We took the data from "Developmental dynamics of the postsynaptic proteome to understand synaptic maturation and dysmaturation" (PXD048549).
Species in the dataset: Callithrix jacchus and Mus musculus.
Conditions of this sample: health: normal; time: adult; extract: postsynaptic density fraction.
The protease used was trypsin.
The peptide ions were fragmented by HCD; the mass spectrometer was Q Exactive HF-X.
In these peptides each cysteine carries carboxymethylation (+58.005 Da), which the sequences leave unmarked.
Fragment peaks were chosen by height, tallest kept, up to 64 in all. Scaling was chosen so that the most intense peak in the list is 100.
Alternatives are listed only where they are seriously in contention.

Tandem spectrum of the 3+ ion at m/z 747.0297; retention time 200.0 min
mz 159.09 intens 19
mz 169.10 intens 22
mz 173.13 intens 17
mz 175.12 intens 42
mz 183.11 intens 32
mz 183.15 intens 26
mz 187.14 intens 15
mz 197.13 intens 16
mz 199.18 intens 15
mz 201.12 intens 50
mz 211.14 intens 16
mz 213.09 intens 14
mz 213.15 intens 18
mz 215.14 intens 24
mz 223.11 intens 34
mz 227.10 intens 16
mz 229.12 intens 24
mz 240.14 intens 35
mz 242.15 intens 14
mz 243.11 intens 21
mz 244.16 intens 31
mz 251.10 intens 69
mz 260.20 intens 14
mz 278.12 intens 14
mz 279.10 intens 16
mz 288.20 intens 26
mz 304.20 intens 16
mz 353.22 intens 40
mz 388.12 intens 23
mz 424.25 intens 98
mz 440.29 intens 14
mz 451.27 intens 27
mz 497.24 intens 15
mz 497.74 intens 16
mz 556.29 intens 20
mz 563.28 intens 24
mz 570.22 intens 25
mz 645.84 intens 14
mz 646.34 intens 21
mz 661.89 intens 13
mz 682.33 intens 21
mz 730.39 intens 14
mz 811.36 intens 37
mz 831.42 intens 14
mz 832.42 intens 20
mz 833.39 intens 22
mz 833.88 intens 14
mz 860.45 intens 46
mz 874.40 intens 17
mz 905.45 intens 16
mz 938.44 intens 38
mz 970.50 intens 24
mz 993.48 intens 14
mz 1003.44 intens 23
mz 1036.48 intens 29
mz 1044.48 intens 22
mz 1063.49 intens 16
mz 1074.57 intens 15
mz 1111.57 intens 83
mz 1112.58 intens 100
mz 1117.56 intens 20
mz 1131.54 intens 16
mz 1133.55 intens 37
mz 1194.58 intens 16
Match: LSYPLEEFEKENQQEEAR
Confidence: 90%
Molecular formula: C97H147N25O36
Precursor mass error: +10.4 ppm
Backbone bonds with an ion: 7 of 17
Source protein: 4-aminobutyrate aminotransferase, mitochondrial (ABAT, A0A5F4WKJ6)
Residues: 287-304
Neutral mass: 2238.067 Da
What each peak is:
- a2, 173.13
- y1, 175.12
- b2-18, 183.11
- b2, 201.12
- y7, 874.40
- y15^2, 938.44
- y8, 1003.44
- y17^2, 1063.49
- y9, 1131.54